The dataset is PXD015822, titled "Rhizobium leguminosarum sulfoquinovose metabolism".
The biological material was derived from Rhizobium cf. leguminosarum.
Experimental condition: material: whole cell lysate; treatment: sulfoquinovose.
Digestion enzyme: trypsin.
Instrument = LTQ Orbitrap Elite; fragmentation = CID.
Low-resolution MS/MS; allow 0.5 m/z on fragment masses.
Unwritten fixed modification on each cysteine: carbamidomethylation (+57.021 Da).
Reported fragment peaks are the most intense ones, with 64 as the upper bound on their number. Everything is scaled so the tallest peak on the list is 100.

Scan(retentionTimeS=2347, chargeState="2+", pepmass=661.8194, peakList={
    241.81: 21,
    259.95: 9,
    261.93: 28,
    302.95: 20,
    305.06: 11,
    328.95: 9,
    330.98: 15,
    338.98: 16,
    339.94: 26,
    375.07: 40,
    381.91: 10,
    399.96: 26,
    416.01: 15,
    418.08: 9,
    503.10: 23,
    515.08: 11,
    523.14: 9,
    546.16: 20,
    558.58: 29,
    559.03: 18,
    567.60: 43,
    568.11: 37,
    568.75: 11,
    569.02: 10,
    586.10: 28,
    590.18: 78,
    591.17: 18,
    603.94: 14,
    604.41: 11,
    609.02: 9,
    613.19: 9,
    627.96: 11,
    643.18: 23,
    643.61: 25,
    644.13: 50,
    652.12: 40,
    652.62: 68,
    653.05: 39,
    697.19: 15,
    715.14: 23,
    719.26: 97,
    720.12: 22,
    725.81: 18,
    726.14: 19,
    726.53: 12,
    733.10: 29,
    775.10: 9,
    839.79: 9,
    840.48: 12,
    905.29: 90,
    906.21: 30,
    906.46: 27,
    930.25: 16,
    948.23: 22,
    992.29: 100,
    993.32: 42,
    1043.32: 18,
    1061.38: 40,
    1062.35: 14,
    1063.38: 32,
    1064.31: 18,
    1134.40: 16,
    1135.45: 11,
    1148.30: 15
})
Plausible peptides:
#1 STAASWESQISR (0.99)
Formula: C55H87N17O21 | Monoisotopic mass: 1321.6262 Da | Error: -1.5 ppm | Explained intensity: 63% | Bond coverage: 10 of 11
Annotated peaks: 259.95 -> b3, 261.93 -> y2, 302.95 -> a4, 330.98 -> b4, 375.07 -> y3, 399.96 -> b5-H2O, 418.08 -> b5, 503.10 -> y4, 567.60 -> y10^2, 586.10 -> b6-H2O, 590.18 -> y5, 591.17 -> y5 13C, 652.62 -> parent-H2O^2, 715.14 -> b7-H2O, 719.26 -> y6, 720.12 -> y6 13C, 733.10 -> b7, 905.29 -> y7, 906.21 -> y7 13C, 930.25 -> b9-H2O, 948.23 -> b9, 992.29 -> y8, 993.32 -> y8 13C, 1043.32 -> b10-H2O, 1061.38 -> b10, 1062.35 -> b10 13C, 1063.38 -> y9, 1064.31 -> y9 13C, 1134.40 -> y10, 1135.45 -> y10 13C, 1148.30 -> b11